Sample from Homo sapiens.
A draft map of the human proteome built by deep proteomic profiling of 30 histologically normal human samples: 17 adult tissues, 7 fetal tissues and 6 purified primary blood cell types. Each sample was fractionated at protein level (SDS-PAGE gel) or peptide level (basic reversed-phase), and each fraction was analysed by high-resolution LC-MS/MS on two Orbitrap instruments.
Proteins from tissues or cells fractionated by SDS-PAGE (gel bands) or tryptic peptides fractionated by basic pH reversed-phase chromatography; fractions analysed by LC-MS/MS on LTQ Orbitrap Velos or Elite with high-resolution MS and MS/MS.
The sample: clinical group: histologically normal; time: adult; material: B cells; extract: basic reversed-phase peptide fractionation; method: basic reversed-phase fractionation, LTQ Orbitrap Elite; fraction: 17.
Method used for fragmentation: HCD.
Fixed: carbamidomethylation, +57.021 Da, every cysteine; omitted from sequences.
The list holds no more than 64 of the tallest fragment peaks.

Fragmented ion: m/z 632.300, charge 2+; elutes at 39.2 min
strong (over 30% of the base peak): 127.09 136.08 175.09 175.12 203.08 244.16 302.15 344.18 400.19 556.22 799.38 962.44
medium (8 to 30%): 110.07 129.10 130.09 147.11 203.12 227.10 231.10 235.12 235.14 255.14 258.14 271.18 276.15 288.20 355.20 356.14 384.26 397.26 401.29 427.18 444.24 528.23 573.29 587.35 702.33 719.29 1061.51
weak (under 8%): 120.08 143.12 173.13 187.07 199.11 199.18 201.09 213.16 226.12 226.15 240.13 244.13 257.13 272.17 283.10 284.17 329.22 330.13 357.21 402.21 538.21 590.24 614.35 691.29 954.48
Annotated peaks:
- 129.10: y(1)-H2O
- 130.09: y(1)-NH3
- 136.08: immonium Y
- 147.11: y(1)
- 175.09: a(2)
- 199.11: internal PE-CO
- 201.09: internal EA
- 203.08: b(2)
- 226.15: y(2)-H2O
- 227.10: internal PE
- 244.16: y(2)
- 302.15: b(3)
- 330.13: internal EEA
- 355.20: y(3)-H2O
- 356.14: internal PEE
- 400.19: y(7)++
- 427.18: internal PEEA
- 444.24: y(4)
- 556.22: internal PEEAE
- 573.29: y(5)
- 702.33: y(6)
- 799.38: y(7)
- 962.44: y(8)
- 1061.51: y(9)
Candidate sequences:
- AMVYPEEAEPK (firm)
Elemental formula: C56H86N12O19S
Monoisotopic mass: 1262.5853 Da
Backbone bonds with an ion: 8 of 10
Species: Homo sapiens
Measured neutral mass: 1262.585 Da